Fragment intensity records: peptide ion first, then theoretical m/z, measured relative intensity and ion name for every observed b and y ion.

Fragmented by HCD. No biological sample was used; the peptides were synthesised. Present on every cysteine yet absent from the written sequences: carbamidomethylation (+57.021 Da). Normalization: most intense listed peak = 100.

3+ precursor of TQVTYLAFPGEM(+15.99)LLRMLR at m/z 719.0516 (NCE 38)
175.119 -- 32 "y(1)"
230.114 -- 100 "b(2)"
288.203 -- 17 "y(2)"
329.182 -- 17 "b(3)"
430.230 -- 2 "b(4)"
616.336 -- 12 "y(10)++"
689.870 -- 9 "y(11)++"
725.389 -- 17 "y(12)++"
781.931 -- 9 "y(13)++"
863.463 -- 7 "y(14)++"
913.986 -- 10 "y(15)++"
948.548 -- 2 "y(7)"
963.521 -- 8 "y(16)++"
1231.665 -- 2 "y(10)"

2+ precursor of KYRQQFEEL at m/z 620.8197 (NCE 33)
132.102 -- 42 "y(1)"
261.145 -- 9 "y(2)"
288.666 -- 5 "b(4)++"
352.696 -- 17 "b(5)++"
426.230 -- 31 "b(6)++"
448.267 -- 16 "b(3)"
490.751 -- 91 "b(7)++"
537.255 -- 5 "y(4)"
555.272 -- 100 "b(8)++"
576.325 -- 16 "b(4)"
704.384 -- 43 "b(5)"
851.452 -- 35 "b(6)"
949.474 -- 27 "y(7)"
980.495 -- 80 "b(7)"
1109.537 -- 31 "b(8)"
1112.537 -- 57 "y(8)"

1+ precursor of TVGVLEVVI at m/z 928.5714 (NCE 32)
201.123 -- 60 "b(2)"
231.170 -- 18 "y(2)"
258.145 -- 100 "b(3)"
357.213 -- 61 "b(4)"
470.297 -- 37 "b(5)"
599.340 -- 66 "b(6)"